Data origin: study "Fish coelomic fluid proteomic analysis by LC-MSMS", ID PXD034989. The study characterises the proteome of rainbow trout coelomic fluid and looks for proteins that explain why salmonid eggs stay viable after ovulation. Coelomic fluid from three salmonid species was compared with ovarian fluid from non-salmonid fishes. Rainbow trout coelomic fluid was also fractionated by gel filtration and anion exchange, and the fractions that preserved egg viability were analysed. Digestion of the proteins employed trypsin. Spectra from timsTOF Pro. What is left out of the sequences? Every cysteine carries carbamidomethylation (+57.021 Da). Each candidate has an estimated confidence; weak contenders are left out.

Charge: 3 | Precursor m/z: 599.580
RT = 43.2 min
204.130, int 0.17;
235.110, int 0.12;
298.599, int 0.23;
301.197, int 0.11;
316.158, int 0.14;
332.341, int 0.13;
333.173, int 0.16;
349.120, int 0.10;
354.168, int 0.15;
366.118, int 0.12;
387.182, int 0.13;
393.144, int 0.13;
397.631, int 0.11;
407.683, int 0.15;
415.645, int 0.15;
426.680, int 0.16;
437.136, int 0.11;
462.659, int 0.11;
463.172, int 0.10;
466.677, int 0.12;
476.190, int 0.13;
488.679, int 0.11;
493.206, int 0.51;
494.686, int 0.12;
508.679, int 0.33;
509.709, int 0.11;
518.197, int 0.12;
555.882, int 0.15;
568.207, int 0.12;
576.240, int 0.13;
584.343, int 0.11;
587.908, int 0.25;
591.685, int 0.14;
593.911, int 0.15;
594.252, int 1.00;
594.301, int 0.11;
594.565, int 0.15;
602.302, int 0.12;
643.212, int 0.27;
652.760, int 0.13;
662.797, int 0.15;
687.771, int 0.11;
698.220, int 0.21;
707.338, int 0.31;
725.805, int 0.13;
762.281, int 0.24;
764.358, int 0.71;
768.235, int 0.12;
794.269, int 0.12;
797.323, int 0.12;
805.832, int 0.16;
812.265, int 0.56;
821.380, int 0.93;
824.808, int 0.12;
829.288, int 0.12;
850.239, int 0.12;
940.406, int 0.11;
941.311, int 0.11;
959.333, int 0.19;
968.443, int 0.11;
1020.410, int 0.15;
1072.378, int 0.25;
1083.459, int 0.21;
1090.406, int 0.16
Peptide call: WCEHTDFGGLTCEGK, probability 0.99
Chemical formula: C76H109N21O26S2 | Matched intensity: 47% | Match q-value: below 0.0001 | Stretches of unproven order: E3-T5, G14-K15
Ion assignments:
204.130, int 0.17 <y2>;
235.110, int 0.12 <unknown>;
298.599, int 0.23 <unknown>;
301.197, int 0.11 <unknown>;
316.158, int 0.14 <unknown>;
332.341, int 0.13 <unknown>;
333.173, int 0.16 <y3>;
349.120, int 0.10 <unknown>;
354.168, int 0.15 <y6(2+)>;
366.118, int 0.12 <unknown>;
387.182, int 0.13 <unknown>;
393.144, int 0.13 <unknown>;
397.631, int 0.11 <unknown>;
407.683, int 0.15 <unknown>;
415.645, int 0.15 <unknown>;
426.680, int 0.16 <unknown>;
437.136, int 0.11 <unknown>;
462.659, int 0.11 <unknown>;
463.172, int 0.10 <unknown>;
466.677, int 0.12 <unknown>;
476.190, int 0.13 <y4-NH3>;
488.679, int 0.11 <b7(2+)>;
493.206, int 0.51 <y4>;
494.686, int 0.12 <unknown>;
508.679, int 0.33 <unknown>;
509.709, int 0.11 <unknown>;
518.197, int 0.12 <unknown>;
555.882, int 0.15 <unknown>;
568.207, int 0.12 <unknown>;
576.240, int 0.13 <y5-H2O>;
584.343, int 0.11 <unknown>;
587.908, int 0.25 <unknown>;
591.685, int 0.14 <unknown>;
593.911, int 0.15 <precursor-NH3(3+)>;
594.252, int 1.00 <y5>;
594.301, int 0.11 <unknown>;
594.565, int 0.15 <unknown>;
602.302, int 0.12 <unknown>;
643.212, int 0.27 <unknown>;
652.760, int 0.13 <b11(2+)>;
662.797, int 0.15 <unknown>;
687.771, int 0.11 <unknown>;
698.220, int 0.21 <unknown>;
707.338, int 0.31 <y6>;
725.805, int 0.13 <y13(2+)>;
762.281, int 0.24 <unknown>;
764.358, int 0.71 <y7>;
768.235, int 0.12 <unknown>;
794.269, int 0.12 <unknown>;
797.323, int 0.12 <b13(2+)>;
805.832, int 0.16 <y14(2+)>;
812.265, int 0.56 <unknown>;
821.380, int 0.93 <y8>;
824.808, int 0.12 <unknown>;
829.288, int 0.12 <b6>;
850.239, int 0.12 <unknown>;
940.406, int 0.11 <unknown>;
941.311, int 0.11 <unknown>;
959.333, int 0.19 <unknown>;
968.443, int 0.11 <y9>;
1020.410, int 0.15 <unknown>;
1072.378, int 0.25 <b9-H2O>;
1083.459, int 0.21 <y10>;
1090.406, int 0.16 <b9>